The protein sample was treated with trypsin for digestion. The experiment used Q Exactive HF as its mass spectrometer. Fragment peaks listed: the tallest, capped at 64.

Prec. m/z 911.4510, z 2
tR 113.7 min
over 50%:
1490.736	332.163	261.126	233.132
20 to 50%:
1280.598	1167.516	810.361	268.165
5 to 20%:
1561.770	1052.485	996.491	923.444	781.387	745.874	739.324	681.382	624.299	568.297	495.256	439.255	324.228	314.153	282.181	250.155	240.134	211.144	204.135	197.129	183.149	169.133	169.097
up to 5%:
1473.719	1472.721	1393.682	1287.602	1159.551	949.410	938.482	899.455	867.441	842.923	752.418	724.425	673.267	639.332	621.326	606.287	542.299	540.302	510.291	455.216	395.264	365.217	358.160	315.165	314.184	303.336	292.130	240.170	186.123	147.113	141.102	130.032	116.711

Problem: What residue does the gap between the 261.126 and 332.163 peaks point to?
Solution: gap=71.037; residue=alanine (A); residue mass=71.037

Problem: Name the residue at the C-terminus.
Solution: Lysine [K].

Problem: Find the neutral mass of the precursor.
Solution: 1820.887 Da [(m/z − 1.00728) × 2].

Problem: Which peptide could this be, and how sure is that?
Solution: M[+15.9949]IAPILDEIADEYQGK
Estimated confidence: 99%
Alternative assignments: none close

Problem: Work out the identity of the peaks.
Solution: 332.163 = b3 | 261.126 = b2 | 233.132 = a2 | 1280.598 = y11 | 268.165 = b3-CH4SO | 1167.516 = y10 | 810.361 = y7 | 183.149 = int(PI-CO) | 495.256 = y4 | 1561.770 = y14 | 624.299 = y5 | 739.324 = y6 | 745.874 = y13 2+ | 923.444 = y8 | 1052.485 = y9 | 211.144 = int(PI) | 204.135 = y2 | 439.255 = int(PILD) | 197.129 = b2-CH4SO | 568.297 = int(PILDE) | 324.228 = int(PIL) | 681.382 = int(PILDEI) | 314.153 = b3-H2O | 282.181 = int(IAP) | 169.097 = int(AP) | 781.387 = y14 2+ | 1393.682 = y12 | 141.102 = int(AP-CO) | 542.299 = b5 | 1473.719 = y13-NH3 | 315.165 = y3-NH3 | 365.217 = b4-CH4SO | 395.264 = int(IAPI) | 358.160 = int(LDE) | 147.113 = y1 | 314.184 = y3-H2O | 899.455 = b8 | 292.130 = int(YQ) | 606.287 = y5-H2O | 186.123 = y2-H2O

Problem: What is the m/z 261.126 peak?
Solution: m/z 261.126: b2, the first 2 residues (MI), charge 1+.